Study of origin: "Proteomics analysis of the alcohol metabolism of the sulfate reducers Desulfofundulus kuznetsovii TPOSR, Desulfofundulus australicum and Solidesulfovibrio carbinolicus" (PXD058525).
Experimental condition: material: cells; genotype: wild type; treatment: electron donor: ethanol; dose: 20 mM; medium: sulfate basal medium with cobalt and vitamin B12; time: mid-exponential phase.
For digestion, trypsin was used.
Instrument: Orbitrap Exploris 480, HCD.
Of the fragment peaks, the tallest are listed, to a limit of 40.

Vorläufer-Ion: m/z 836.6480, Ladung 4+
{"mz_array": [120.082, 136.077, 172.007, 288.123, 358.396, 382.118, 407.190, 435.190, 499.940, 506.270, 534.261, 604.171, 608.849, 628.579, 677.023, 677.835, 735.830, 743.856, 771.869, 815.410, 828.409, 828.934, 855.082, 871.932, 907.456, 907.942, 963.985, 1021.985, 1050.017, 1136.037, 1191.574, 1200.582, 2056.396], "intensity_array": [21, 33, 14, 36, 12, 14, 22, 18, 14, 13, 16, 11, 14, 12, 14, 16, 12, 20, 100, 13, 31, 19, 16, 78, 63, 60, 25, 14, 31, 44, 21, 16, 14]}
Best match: TDAFVFTYQGDGDLASIGMAEIMHAANRGER - 90%
Modifications: none
Molecular formula: C143H219N41O48S2
Neutral mass: 3342.563 Da
Order not fixed by the main ion series: T1-A3, F6-Q9, G10-D11, G12-D13, G18-M19, A20-R31
Peak annotations:
m/z 771.869: y14++
m/z 871.932: y16++
m/z 907.456: y17++
m/z 1136.037: y22++
m/z 288.123: b3+
m/z 136.077: immonium Y
m/z 1050.017: y20++
m/z 828.409: y15++
m/z 963.985: y18++
m/z 1191.574: y23-NH3++
m/z 120.082: immonium F
m/z 435.190: b4+
m/z 534.261: b5+
m/z 677.835: y12++